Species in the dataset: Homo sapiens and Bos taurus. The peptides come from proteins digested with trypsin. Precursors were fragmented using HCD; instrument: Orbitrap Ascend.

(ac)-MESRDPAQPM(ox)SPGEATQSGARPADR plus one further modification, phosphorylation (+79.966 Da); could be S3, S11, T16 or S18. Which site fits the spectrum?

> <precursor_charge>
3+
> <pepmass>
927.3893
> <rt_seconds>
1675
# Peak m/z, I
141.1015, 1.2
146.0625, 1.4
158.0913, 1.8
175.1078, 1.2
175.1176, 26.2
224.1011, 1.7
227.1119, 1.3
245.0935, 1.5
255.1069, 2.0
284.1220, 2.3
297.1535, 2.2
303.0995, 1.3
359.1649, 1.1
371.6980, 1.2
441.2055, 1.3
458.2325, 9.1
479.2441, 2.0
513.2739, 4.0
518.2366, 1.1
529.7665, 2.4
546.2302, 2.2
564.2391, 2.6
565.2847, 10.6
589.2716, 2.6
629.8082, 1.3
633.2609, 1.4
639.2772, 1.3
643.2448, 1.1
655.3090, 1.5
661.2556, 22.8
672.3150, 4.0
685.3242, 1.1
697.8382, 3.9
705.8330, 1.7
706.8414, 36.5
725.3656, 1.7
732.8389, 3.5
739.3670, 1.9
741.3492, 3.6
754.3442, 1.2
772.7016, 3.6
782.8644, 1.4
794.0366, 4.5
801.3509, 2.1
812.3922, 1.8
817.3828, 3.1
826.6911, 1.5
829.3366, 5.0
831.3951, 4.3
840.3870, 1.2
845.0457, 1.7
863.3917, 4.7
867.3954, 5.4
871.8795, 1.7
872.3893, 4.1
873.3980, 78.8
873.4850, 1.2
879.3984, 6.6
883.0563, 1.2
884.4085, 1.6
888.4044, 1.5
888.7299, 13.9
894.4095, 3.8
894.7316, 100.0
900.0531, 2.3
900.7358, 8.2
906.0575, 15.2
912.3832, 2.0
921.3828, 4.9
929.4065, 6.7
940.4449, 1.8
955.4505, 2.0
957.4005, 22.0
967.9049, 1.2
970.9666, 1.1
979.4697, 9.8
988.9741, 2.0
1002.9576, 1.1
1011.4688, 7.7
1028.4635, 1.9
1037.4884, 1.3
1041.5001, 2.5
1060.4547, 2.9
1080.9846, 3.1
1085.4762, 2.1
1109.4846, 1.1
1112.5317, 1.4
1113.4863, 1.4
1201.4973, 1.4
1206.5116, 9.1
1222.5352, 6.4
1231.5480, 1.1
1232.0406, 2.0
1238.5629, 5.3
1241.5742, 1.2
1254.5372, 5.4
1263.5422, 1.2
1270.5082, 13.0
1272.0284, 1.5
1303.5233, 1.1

site: S11 | peptide: (ac)-MESRDPAQPM(ox)S(ph)PGEATQSGARPADR. The site that agrees with y10++ at 529.7665, y11++ at 565.2847 and y14++ at 706.8414 is S11 and not T16. The assignment to S11 agrees with y10++ at 529.7665, y11++ at 565.2847 and y14++ at 706.8414, while the assignment to S18 does not. Evidence: b5 at 661.2556, b7 at 829.3366 and b8 at 957.4005. Fits S11. Does not fit S3.

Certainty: 0.99
Matched peaks:
precursor-H3PO4+++	894.7316
y14++	706.8414
y1	175.1176
b5	661.2556
b8	957.4005
precursor-CH4SO+++	906.0575
b11-H3PO4	1270.5082
y11++	565.2847
y4	458.2325
y20-H3PO4++	1011.4688
a8	929.4065
b24-H3PO4++	1254.5372
b7	829.3366
precursor-H2O+++	921.3828
y17-H3PO4++	863.3917
y14-H2O++	697.8382
y15-H3PO4++	741.3492
y20++	1060.4547
y10-NH3	1041.5001
y10++	529.7665
DPA internal	284.1220
b4	546.2302
PAQ internal	297.1535
a7	801.3509
y9++	479.2441
y17++	912.3832
y20-CH4SO++	1028.4635
y8-NH3	812.3922
y1-NH3	158.0913
y9-NH3	940.4449
y7-NH3	725.3656
y23+++	826.6911
PM(ox) internal	245.0935
y11-NH3	1112.5317
b10	1201.4973
a5	633.2609
a1	146.0625
y4-NH3	441.2055
b2	303.0995
y12++	629.8082
y18-NH3++	967.9049
y7++	371.6980
y12-NH3	1241.5742
b5-H2O	643.2448
SRD internal	359.1649
a4	518.2366
b24++	1303.5233